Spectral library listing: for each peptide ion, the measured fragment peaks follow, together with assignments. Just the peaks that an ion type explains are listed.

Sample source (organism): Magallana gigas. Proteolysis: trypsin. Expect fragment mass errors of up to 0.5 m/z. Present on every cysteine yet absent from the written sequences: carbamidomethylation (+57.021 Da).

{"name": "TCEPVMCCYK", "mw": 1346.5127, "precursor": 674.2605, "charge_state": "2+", "mz": [262.1,391.2,587.3,630.4,718.4,761.3,762.4,957.4,958.4,1086.4,1087.5], "intensity": [13,26,8,24,9,22,8,100,41,47,18], "assignment": ["b2","b3","b5","y4","b6","y5","y5+i","y7","y7+i","y8","y8+i"]}
Confidence: confident

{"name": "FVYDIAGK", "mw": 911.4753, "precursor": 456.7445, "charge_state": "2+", "mz": [219.1,247.1,503.3,525.2,620.3,621.4,666.3,667.3,709.4], "intensity": [33,25,4,1,3,1,100,27,1], "assignment": ["a2","b2","y5","b4","b5-H2O","b5-H2O+i","y6","y6+i","b6"]}
Confidence: confident

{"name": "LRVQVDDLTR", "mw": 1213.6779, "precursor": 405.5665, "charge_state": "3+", "mz": [276.2,298.8,310.3,356.3,359.8,369.4,389.3,470.4,473.5,497.3,498.3,504.3,505.2,551.4,596.4,619.3,620.3,718.4], "intensity": [43,51,28,100,23,9,30,27,18,45,9,75,11,17,21,61,10,6], "assignment": ["y2","b5(2+)","y5(2+)","b6(2+)","y6(2+)","b3","y3","b8(2+)","y8(2+)","b4","b4+i","y4","y4+i","y9(2+)","b5","y5","y5+i","y6"]}
Confidence: confident